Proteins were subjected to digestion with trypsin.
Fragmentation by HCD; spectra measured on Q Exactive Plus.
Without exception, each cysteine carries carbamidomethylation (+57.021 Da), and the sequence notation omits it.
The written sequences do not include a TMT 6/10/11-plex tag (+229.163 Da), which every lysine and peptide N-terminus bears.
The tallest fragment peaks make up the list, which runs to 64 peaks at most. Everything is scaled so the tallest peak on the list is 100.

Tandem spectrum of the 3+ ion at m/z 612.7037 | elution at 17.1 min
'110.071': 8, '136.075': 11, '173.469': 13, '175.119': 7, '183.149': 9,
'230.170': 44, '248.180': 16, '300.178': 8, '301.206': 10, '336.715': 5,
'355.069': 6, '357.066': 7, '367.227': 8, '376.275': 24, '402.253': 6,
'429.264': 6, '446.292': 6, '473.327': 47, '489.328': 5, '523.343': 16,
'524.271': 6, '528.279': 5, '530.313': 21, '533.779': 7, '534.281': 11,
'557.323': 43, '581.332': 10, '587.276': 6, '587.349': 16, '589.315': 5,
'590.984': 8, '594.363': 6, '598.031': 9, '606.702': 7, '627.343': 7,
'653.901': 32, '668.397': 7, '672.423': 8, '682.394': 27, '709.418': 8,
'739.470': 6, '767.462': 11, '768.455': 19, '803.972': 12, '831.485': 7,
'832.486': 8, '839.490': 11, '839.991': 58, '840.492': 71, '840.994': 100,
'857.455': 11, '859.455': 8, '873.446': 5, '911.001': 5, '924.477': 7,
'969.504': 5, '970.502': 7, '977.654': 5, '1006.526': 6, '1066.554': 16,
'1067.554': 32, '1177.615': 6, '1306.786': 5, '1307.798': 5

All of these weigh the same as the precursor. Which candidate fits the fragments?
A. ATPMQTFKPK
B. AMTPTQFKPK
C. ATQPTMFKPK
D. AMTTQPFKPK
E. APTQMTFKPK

ATQPTMFKPK, option C. Matched ions (b and y): 10 for A, 9 for B, 13 for C, 9 for D and 9 for E.

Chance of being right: 99%
Peak identities: cleaved tag (230.170) | b1 (301.206) | y1 (376.275) | b2 (402.253) | y2 (473.327) | y4(2+) (489.328) | b3 (530.313) | precursor-H2O(3+) (606.702) | y7(2+) (653.901) | b8(2+) (682.394) | y8-NH3(2+) (709.418) | y9(2+) (768.455) | b6 (859.455) | y4 (977.654) | b7 (1006.526) | y7 (1306.786) | y7 13C (1307.798)